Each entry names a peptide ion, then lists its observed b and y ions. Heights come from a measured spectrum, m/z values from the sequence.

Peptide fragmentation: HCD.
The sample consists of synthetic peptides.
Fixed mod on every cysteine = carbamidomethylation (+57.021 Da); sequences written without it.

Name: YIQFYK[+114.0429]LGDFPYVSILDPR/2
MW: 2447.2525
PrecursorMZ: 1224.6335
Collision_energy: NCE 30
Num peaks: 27
175.119 3 y(1)+
272.172 100 y(2)+
277.155 3 b(2)+
387.199 3 y(3)+
405.213 16 b(3)+
500.283 3 y(4)+
552.282 9 b(4)+
613.367 2 y(5)+
700.399 11 y(6)+
715.345 6 b(5)+
799.467 3 y(7)+
867.465 2 y(14)++
948.996 2 y(15)++
957.483 7 b(6)+
962.531 1 y(8)+
1022.531 1 y(16)++
1059.583 18 y(9)+
1070.567 7 b(7)+
1127.588 2 b(8)+
1206.652 12 y(10)+
1242.615 3 b(9)+
1321.679 3 y(11)+
1378.700 20 y(12)+
1389.684 3 b(10)+
1491.784 11 y(13)+
1733.922 4 y(14)+
1896.985 2 y(15)+

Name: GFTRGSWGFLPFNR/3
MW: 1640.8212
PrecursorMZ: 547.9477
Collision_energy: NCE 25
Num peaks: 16
205.097 2 b(2)+
267.145 29 y(4)++
323.687 6 y(5)++
425.204 2 b(8)++
436.230 5 y(3)+
498.738 6 b(9)++
533.283 100 y(4)+
555.280 3 b(10)++
606.299 1 b(6)+
646.367 9 y(5)+
719.373 3 y(12)++
792.379 3 b(7)+
793.436 2 y(6)+
849.400 11 b(8)+
996.469 25 b(9)+
1109.553 6 b(10)+

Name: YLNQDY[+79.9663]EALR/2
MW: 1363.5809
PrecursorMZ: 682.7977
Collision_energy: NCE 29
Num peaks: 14
175.119 20 y(1)+
277.155 41 b(2)+
288.203 11 y(2)+
359.240 5 y(3)+
391.198 12 b(3)+
487.703 11 y(7)++
488.283 15 y(4)+
544.724 42 y(8)++
601.266 13 y(9)++
731.312 27 y(5)+
846.339 70 y(6)+
974.398 5 y(7)+
1088.441 100 y(8)+
1201.525 9 y(9)+

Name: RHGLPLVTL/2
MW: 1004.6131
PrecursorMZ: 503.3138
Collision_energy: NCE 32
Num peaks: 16
132.102 15 y(1)+
232.640 6 b(4)++
233.150 67 y(2)+
281.166 30 b(5)++
294.167 3 b(2)+
332.218 2 y(3)+
337.708 21 b(6)++
351.189 3 b(3)+
387.243 6 b(7)++
437.767 8 b(8)++
464.273 61 b(4)+
542.355 3 y(5)+
561.326 2 b(5)+
674.410 100 b(6)+
773.478 66 b(7)+
874.526 7 b(8)+

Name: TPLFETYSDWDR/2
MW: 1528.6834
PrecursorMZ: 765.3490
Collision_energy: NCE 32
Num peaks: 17
175.119 38 y(1)+
199.108 50 b(2)+
290.146 5 y(2)+
312.192 60 b(3)+
459.260 21 b(4)+
476.225 52 y(3)+
588.303 10 b(5)+
591.252 9 y(4)+
678.284 30 y(5)+
689.350 3 b(6)+
714.825 17 y(11)++
841.348 36 y(6)+
942.395 70 y(7)+
1071.438 81 y(8)+
1218.506 100 y(9)+
1331.590 39 y(10)+
1428.643 3 y(11)+

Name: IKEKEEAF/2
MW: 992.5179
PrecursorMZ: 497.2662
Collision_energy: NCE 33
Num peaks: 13
166.086 100 y(1)+
237.123 31 y(2)+
242.186 17 b(2)+
371.229 12 b(3)+
379.208 8 b(6)++
414.727 19 b(7)++
440.724 49 y(7)++
623.304 18 y(5)+
628.366 7 b(5)+
752.346 91 y(6)+
757.409 17 b(6)+
828.446 37 b(7)+
880.441 49 y(7)+